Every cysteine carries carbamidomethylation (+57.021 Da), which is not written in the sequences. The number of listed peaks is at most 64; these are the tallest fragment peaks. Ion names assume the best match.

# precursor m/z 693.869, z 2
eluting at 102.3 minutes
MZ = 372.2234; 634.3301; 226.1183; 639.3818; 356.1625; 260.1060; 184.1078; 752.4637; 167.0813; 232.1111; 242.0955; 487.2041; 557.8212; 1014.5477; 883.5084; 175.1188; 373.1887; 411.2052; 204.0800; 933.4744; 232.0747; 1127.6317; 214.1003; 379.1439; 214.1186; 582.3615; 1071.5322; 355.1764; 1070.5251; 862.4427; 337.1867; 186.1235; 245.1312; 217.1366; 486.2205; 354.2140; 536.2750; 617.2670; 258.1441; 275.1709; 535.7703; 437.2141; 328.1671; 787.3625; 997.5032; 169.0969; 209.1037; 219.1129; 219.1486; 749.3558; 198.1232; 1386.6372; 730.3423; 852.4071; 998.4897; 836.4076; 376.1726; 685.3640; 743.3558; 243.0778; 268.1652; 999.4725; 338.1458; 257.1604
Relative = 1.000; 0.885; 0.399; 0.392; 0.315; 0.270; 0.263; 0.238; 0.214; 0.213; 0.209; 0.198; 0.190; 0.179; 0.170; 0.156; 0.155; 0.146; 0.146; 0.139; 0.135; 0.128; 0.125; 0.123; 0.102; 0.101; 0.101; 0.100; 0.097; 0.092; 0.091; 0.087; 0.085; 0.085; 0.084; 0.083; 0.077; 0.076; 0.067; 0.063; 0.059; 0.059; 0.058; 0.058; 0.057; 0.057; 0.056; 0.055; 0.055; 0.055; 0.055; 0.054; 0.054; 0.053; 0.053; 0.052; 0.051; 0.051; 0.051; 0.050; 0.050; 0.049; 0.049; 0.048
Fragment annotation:
372.2234  y3
226.1183  int(PQ)
639.3818  y6
356.1625  b3-NH3
260.1060  b2
752.4637  y7
232.1111  a2
242.0955  b2-H2O
487.2041  b4-NH3
1014.5477  y9
883.5084  y8
373.1887  b3
1127.6317  y10
582.3615  y5
355.1764  b3-H2O
245.1312  int(MI)
217.1366  int(MI-CO)
486.2205  b4-H2O
354.2140  y3-H2O
258.1441  y2-NH3
275.1709  y2
787.3625  b7-H2O
997.5032  b9-H2O
198.1232  int(PQ-CO)
730.3423  b6-H2O
998.4897  b9-NH3
376.1726  int(MIM)
243.0778  b2-NH3
268.1652  int(IGP)
257.1604  y2-H2O
First choice: QMIMMIGPLPQK
Reliability: 0.99
Chemical formula: C61H107N15O15S3
Calculated monoisotopic mass: 1385.7233 Da
Protein: Translation initiation factor IF-3 (infC, Q5LQ58)
Protein positions: 171-182
Neutral mass: 1385.723 Da
Order not fixed by the main ion series: Q1-M2, P8-L9, Q11-K12
Likely also present: GGVCAFVDAEHALDPQYAR (3+), giving y1 175.1188, b3 214.1186, y5 634.3301, y6 749.3558, y7 862.4427, y8 933.4744

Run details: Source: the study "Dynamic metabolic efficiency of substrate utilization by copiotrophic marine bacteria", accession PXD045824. The study's record names Alteromonas macleodii and Ruegeria pomeroyi DSS-3. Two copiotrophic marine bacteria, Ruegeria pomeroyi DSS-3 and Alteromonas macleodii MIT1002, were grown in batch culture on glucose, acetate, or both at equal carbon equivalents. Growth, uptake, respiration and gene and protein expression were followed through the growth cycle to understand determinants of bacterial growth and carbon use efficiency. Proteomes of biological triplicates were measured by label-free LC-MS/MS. The sample: strain: DSS-3; material: cells; medium: acetate. Protein digestion was performed with trypsin. The measurements were made on Orbitrap Fusion.